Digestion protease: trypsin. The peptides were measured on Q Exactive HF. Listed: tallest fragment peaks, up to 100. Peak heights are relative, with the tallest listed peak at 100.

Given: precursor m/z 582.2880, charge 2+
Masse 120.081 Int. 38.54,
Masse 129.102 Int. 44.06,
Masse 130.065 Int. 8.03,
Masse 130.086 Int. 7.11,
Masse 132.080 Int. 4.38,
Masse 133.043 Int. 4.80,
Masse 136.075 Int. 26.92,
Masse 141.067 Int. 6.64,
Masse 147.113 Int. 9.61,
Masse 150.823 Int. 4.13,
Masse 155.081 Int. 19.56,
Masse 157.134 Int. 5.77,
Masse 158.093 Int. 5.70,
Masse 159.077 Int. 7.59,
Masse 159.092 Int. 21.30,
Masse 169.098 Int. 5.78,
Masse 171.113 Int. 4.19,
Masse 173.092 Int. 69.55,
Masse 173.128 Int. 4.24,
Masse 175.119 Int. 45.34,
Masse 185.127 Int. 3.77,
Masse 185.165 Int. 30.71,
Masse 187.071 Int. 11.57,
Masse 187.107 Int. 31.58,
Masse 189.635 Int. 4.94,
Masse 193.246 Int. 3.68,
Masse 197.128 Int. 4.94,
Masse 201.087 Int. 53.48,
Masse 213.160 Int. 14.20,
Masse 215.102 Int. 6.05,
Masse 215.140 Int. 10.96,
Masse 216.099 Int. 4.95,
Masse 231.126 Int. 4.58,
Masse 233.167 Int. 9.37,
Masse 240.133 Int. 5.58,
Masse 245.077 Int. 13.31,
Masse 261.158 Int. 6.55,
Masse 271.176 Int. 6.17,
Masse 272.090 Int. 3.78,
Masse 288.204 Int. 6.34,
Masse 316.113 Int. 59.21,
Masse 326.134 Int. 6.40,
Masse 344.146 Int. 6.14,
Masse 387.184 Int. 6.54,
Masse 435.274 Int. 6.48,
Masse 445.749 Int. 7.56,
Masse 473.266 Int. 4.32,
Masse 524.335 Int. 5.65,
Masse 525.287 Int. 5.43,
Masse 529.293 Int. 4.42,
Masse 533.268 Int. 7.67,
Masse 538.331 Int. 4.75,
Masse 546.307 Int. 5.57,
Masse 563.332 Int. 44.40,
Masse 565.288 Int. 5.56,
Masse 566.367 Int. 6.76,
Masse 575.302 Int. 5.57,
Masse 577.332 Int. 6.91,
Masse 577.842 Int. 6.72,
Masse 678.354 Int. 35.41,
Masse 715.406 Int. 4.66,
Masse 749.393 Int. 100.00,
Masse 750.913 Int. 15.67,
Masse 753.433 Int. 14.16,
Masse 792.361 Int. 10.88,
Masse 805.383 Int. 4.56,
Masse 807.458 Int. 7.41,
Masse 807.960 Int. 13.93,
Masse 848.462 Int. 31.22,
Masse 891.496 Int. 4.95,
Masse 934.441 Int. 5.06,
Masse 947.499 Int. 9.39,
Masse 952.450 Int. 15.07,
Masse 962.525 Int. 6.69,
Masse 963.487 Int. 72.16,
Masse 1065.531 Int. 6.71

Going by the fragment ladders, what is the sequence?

The 2+ precursor ion, m/z 582.2880, has neutral mass 1162.561 Da.

Here is the y series, read from the C-terminus and starting from water plus a proton (19.018):
y1 175.119: +156.101 = R
y2 288.204: +113.085 = L/I
y3 435.274: +147.070 = F
y4 563.332: +128.058 = Q
y5 678.354: +115.022 = D
y6 749.393: +71.039 = A
y7 848.462: +99.069 = V
y8 963.487: +115.025 = D
The whole peptide (MH+) lies 200.08 above the last y ion, matching a gap that may be A + E (this step gives no order)

b series, N-terminal end first, starting from the mass of a proton (1.007):
b2 201.087: +200.080 = a gap that may be A + E (this step gives no order)
b3 316.113: +115.026 = D

Reading, N- to C-terminus: <gap 200.080>DVADQFLR (unresolved stretches are given as masses). L = Leu or Ile.

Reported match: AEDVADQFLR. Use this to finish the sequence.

200.080 Da is AE, whose residues add up to 200.080.
The peptide's calculated mass is 1162.562 Da.

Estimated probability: 0.99
Matched peaks:
120.081,immonium F
158.093,y1-NH3
159.077,int AD-CO
171.113,int VA
173.092,a2
175.119,y1
187.071,int AD
187.107,int DV-CO
201.087,b2
215.102,int DV
233.167,int FL-CO
245.077,int ED
261.158,int FL
271.176,y2-NH3
288.204,y2
316.113,b3
326.134,int EDV-H2O
344.146,int EDV
435.274,y3
546.307,y4-NH3
563.332,y4
678.354,y5
749.393,y6
848.462,y7
963.487,y8